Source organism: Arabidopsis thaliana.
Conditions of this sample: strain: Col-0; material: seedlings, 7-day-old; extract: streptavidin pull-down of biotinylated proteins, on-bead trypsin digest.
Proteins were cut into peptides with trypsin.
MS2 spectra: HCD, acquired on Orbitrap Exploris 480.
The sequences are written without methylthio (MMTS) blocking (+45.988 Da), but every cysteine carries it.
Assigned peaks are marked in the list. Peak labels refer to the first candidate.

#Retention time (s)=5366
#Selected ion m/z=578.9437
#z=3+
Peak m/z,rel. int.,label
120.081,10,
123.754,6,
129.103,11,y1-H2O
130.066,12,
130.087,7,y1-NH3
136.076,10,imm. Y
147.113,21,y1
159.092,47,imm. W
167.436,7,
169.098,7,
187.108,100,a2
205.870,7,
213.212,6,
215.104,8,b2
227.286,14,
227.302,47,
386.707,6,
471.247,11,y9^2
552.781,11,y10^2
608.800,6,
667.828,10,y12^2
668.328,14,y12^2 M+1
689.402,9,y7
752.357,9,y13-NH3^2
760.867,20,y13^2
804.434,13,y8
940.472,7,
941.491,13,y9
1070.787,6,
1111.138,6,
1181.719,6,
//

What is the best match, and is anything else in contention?
DVWTEYHDMGIAGIK
Estimated probability: 0.99
Runners-up: none

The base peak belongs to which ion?
Ion: a2. m/z: 187.108. Corresponds to the first 2 residues (DV), charge 1+, minus CO.